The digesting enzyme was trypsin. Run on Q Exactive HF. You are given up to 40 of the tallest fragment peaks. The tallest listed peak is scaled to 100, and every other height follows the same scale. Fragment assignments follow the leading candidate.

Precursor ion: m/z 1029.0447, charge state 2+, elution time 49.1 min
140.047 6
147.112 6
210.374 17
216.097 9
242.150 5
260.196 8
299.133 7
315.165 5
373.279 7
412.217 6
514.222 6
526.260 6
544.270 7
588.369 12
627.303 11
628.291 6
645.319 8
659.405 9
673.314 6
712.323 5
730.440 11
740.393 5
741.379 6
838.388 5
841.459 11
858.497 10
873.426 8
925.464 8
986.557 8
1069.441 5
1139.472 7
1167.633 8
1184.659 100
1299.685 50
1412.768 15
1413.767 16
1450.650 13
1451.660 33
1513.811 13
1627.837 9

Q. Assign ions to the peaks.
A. y1 = 147.112 | y2 = 260.196 | y3 = 373.279 | y5 = 588.369 | y6 = 659.405 | y7 = 730.440 | y8 = 858.497 | y9 = 986.557 | y11 = 1184.659 | y12 = 1299.685 | y13 = 1412.768 | y14 = 1513.811 | b6 = 544.270 | b7 = 645.319 | b9 = 873.426 | y11-NH3 = 1167.633 | b5-H2O = 412.217 | b6-H2O = 526.260 | b7-H2O = 627.303 | b7-NH3 = 628.291 | b8-H2O = 740.393 | b8-NH3 = 741.379 | internal TN = 216.097 | internal QI = 242.150 | y13 13C = 1413.767

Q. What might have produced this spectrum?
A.
1. ISAGTNTLDPTQQAASQIIK [0.99]

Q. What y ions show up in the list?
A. y1, y2, y3, y5, y6, y7, y8, y9, y11, y12, y13 and y14.

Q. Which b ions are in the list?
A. b6, b7 and b9.